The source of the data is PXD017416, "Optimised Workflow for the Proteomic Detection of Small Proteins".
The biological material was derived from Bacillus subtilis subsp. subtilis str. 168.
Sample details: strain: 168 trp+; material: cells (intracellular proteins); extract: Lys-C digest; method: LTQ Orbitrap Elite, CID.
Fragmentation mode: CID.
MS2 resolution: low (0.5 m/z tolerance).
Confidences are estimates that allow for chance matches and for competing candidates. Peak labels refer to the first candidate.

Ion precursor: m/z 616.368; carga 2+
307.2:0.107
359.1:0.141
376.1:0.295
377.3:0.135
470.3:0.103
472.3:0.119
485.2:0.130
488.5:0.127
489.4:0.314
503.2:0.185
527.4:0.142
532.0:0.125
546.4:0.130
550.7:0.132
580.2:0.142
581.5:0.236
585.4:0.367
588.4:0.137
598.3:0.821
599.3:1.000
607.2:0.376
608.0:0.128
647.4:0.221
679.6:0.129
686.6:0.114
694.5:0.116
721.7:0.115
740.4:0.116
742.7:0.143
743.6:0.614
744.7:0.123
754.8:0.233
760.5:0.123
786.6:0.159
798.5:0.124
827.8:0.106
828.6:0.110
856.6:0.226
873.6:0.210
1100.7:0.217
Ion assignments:
743.6  y8
607.2  precursor-H2O(2+)
585.4  y6
489.4  b4
856.6  y9
647.4  b6
1100.7  b11
873.6  b8
546.4  b5
744.7  y8 M+1
760.5  b7
472.3  y5 or b4-NH3
686.6  y7
Peptide call: DFLIGTLIGGII
Estimated confidence: 0.99
Modifications: none; Formula: C59H98N12O16; Calculated mass: 1230.7224 Da; Backbone bonds with an ion: 7 of 11; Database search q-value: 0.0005; Source protein: Uncharacterized protein YtxH (ytxH, P40780); Taxon: Bacillus subtilis; Cleavage: one end was not made by the enzyme